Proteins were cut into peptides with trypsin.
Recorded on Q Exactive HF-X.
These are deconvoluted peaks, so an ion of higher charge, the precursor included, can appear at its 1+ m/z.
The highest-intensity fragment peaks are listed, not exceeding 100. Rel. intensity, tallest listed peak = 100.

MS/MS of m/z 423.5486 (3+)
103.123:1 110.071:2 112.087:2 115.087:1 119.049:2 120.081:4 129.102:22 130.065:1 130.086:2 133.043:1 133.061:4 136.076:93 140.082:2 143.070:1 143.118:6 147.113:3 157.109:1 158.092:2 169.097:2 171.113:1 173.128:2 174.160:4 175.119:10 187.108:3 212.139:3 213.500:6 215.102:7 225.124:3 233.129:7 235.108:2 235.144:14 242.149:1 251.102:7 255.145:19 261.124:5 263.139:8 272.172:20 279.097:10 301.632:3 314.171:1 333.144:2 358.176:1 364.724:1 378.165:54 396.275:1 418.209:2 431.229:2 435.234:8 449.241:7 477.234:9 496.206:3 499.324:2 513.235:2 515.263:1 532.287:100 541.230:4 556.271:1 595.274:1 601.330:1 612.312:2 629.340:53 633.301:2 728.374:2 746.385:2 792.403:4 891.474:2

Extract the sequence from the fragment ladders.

Charge 3+ and m/z 423.5486 put the neutral mass of the precursor at 1267.624 Da.

The y ions, taken from the C-terminus, build up from water plus a proton (19.018):
y1 175.119: +156.101 = R
y2 272.172: +97.053 = P
y3 435.234: +163.062 = Y
y4 532.287: +97.053 = P
y5 629.340: +97.053 = P
y6 792.403: +163.063 = Y
y7 891.474: +99.071 = V
From the end of the y ladder to the whole peptide (MH+): 377.16 = a gap (residues unknown)

b ladder as read from the N-terminus, with a proton (1.007) as the base:
b2 215.102: +214.095 = a gap, perhaps D + V
b3 378.165: +163.063 = Y
b4 477.234: +99.069 = V

Together the steps give [214.095]YVYPPYPR, with each open stretch written as its mass.

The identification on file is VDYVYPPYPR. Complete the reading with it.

Gap 214.095 -> VD (214.095)
Calculated mass 1267.624 Da; observed 1267.624 Da.

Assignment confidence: secure
Assignments: imm R-NH3 at 112.087; imm Y at 136.076; y1-H2O at 157.109; y1-NH3 at 158.092; y1 at 175.119; a2 at 187.108; b2 at 215.102; YP-CO internal at 233.129; YV-CO internal at 235.144; DY-CO internal at 251.102; y2-NH3 at 255.145; YP internal at 261.124; YV internal at 263.139; y2 at 272.172; DY internal at 279.097; YPP internal at 358.176; b3 at 378.165; y3-NH3 at 418.209; y3 at 435.234; a4 at 449.241; b4 at 477.234; y4-NH3 at 515.263; y4 at 532.287; DYVY internal at 541.230; y5-NH3 at 612.312; y5 at 629.340; y6 at 792.403; y7 at 891.474